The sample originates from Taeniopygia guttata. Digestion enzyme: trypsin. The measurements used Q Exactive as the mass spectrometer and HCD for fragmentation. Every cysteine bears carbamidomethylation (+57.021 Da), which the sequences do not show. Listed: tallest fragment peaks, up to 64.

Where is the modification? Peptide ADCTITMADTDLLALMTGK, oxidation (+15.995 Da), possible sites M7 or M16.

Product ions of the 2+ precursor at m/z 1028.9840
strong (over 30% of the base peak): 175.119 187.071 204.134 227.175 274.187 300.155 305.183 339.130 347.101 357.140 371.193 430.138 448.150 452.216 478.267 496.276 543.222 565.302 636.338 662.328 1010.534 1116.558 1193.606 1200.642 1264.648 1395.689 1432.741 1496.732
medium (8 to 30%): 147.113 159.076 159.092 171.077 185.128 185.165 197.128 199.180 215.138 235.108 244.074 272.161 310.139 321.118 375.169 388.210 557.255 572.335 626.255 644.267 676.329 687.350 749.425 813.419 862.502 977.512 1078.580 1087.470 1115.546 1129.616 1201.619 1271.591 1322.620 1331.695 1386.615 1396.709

Putting the modification on M16 matches y4 at 452.216, y6 at 636.338 and y12 at 1264.648; putting it on M7 does not. The peptide is ADCTITMADTDLLALM(ox)TGK; the site is M16.

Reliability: 99%
Interpreted peaks:
147.113 y1 +K
204.134 y2 +G
305.183 y3 +T
452.216 y4 +M(ox)
565.302 y5 +L
636.338 y6 +A
749.425 y7 +L
862.502 y8 +L
1078.580 y10 +TD
1193.606 y11 +D
1264.648 y12 +A
1395.689 y13 +M
1496.732 y14 +T
187.071 b2 +AD
347.101 b3 +C
448.150 b4 +T
1129.616 y11-CH4SO
1200.642 y12-CH4SO
1331.695 y13-CH4SO
1432.741 y14-CH4SO
430.138 b4-H2O
543.222 b5-H2O
644.267 b6-H2O
159.076 a2
185.128 internal-LA
197.128 internal-TI-H2O
199.180 internal-LL-CO
215.138 internal-TI
227.175 internal-LL
375.169 internal-CTI